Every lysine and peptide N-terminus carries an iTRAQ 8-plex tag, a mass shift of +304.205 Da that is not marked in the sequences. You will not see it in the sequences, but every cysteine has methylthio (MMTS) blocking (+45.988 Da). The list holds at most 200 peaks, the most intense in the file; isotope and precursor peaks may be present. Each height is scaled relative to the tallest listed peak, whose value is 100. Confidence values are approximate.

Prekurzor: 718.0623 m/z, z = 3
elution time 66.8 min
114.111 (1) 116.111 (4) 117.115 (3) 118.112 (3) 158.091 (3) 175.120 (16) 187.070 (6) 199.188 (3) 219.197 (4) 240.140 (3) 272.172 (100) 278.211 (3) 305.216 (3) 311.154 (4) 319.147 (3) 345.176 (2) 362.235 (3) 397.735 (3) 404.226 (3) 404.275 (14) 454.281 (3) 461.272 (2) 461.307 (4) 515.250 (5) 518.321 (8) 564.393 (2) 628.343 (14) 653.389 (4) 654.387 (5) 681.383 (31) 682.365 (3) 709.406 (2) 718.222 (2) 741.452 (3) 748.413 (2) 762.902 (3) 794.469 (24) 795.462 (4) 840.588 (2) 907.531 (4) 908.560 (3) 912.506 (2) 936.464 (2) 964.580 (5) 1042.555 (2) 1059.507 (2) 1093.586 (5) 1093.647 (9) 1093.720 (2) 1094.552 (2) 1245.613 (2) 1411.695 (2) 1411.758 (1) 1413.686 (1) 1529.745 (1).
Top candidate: VGGYILGEFGNLIAGDPR - 99%
Error: +0.9 ppm; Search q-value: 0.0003; Measured neutral mass: 2151.165 Da; Stretches of unproven order: E8-F9, G10-N11, A14-D16
Labelled peaks:
- tag reporter, 114.111
- tag reporter, 116.111
- tag reporter, 117.115
- tag reporter, 118.112
- y(1)-NH3, 158.091
- y(1), 175.120
- int(GE), 187.070
- y(2), 272.172
- b(1), 404.275
- b(2), 461.307
- y(5), 515.250
- b(3), 518.321
- y(6), 628.343
- a(4), 653.389
- b(4), 681.383
- b(5), 794.469
- y(9), 912.506
- b(7), 964.580
- y(12), 1245.613
- b(11), 1411.758

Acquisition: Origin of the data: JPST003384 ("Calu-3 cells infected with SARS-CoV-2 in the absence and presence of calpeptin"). The sample under study is from Homo sapiens. The sample: strain: Calu-3; material: cells. The peptides come from proteins digested with trypsin. Measured on TripleTOF 5600.